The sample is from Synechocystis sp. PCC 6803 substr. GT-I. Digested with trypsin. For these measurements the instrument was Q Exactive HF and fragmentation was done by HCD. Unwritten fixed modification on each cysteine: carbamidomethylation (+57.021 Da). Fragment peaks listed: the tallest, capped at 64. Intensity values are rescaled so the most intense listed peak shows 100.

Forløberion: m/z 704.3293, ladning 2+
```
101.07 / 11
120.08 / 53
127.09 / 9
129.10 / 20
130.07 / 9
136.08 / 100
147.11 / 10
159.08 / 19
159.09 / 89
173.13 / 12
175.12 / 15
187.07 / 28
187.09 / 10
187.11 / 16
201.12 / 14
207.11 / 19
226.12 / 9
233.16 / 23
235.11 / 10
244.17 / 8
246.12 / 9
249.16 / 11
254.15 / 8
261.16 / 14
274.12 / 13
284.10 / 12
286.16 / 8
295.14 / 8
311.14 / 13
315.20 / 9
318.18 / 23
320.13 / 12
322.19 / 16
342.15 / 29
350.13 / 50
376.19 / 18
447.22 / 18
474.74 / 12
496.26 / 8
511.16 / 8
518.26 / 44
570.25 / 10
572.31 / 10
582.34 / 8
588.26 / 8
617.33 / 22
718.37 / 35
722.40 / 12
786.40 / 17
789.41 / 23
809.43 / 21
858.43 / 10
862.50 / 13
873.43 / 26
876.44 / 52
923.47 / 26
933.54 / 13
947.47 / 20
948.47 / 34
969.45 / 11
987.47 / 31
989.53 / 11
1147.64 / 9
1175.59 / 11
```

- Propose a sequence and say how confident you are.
  FSWNSGM(ox)FIFR
Match confidence: 0.99

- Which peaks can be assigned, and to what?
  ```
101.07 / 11 ?
120.08 / 53 imm(F)
127.09 / 9 ?
129.10 / 20 ?
130.07 / 9 ?
136.08 / 100 ?
147.11 / 10 ?
159.08 / 19 ?
159.09 / 89 imm(W)
173.13 / 12 ?
175.12 / 15 y1
187.07 / 28 ?
187.09 / 10 ?
187.11 / 16 ?
201.12 / 14 ?
207.11 / 19 a2
226.12 / 9 ?
233.16 / 23 ?
235.11 / 10 b2
244.17 / 8 ?
246.12 / 9 ?
249.16 / 11 ?
254.15 / 8 ?
261.16 / 14 ?
274.12 / 13 ?
284.10 / 12 ?
286.16 / 8 ?
295.14 / 8 ?
311.14 / 13 ?
315.20 / 9 ?
318.18 / 23 ?
320.13 / 12 ?
322.19 / 16 y2
342.15 / 29 ?
350.13 / 50 ?
376.19 / 18 ?
447.22 / 18 ?
474.74 / 12 ?
496.26 / 8 ?
511.16 / 8 ?
518.26 / 44 ?
570.25 / 10 ?
572.31 / 10 ?
582.34 / 8 y4
588.26 / 8 ?
617.33 / 22 ?
718.37 / 35 ?
722.40 / 12 y6-CH4SO
786.40 / 17 y6
789.41 / 23 ?
809.43 / 21 y7-CH4SO
858.43 / 10 ?
862.50 / 13 ?
873.43 / 26 y7
876.44 / 52 ?
923.47 / 26 y8-CH4SO
933.54 / 13 ?
947.47 / 20 ?
948.47 / 34 ?
969.45 / 11 ?
987.47 / 31 y8
989.53 / 11 ?
1147.64 / 9 ?
1175.59 / 11 ?
```
Probable second peptide in the scan: GEYLSGSQLDALSATVAEGNK/3 at m/z 704.01, with 147.11 y1 | 187.07 b2 | 318.18 y3 | 350.13 b3 | 447.22 y4 | 518.26 y5 | 617.33 y6 | 718.37 y7 | 789.41 y8 | 876.44 y9 | 989.53 y10 | 1175.59 y12